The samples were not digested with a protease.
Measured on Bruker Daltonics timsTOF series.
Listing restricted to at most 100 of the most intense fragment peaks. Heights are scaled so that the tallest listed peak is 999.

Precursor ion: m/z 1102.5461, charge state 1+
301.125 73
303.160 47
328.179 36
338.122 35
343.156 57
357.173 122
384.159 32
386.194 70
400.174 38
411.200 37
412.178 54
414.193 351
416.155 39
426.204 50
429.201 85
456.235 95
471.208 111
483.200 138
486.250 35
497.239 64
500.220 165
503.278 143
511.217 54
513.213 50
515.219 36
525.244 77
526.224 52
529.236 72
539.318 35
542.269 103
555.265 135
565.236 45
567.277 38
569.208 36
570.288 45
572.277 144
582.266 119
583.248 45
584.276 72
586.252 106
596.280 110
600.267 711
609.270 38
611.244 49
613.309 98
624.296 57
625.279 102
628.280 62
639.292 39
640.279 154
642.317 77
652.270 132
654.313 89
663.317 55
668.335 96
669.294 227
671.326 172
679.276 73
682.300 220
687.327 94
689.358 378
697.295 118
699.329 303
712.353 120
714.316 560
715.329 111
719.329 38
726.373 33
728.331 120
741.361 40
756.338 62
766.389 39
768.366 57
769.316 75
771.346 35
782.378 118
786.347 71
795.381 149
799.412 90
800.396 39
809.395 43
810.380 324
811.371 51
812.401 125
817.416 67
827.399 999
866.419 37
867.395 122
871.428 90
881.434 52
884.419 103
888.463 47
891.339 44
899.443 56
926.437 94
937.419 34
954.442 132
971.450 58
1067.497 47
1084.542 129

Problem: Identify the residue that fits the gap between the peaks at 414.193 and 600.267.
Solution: gap=186.074; residue=tryptophan (W); residue mass=186.079

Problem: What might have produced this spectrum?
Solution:
#1 DVAQWNIGSL (99%)

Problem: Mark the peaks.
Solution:
301.125 → internal WN
386.194 → a4
414.193 → b4
486.250 → y5-NH3
500.220 → internal AQWN
503.278 → y5
542.269 → internal QWNI
572.277 → a5
582.266 → b5-H2O
583.248 → b5-NH3
600.267 → b5
689.358 → y6
697.295 → b6-NH3
714.316 → b6
715.329 → b6 M+1
799.412 → y7-H2O
800.396 → y7-NH3
809.395 → b7-H2O
810.380 → b7-NH3
811.371 → b7-NH3 M+1
817.416 → y7
827.399 → b7
866.419 → b8-H2O
867.395 → b8-NH3
871.428 → y8-NH3
884.419 → b8
971.450 → b9
1084.542 → p-H2O

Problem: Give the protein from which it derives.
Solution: Lysine-specific demethylase 4B (KDM4B, O94953), residues 145 to 154.

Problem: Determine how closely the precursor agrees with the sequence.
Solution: The error is -6.0 ppm, given a calculated m/z of 1102.5527.

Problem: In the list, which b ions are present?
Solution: b4, b5, b6, b7, b8 and b9.

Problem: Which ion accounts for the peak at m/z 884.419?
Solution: The annotation at m/z 884.419 is b8, which stands for the first 8 residues (DVAQWNIG), charge 1+.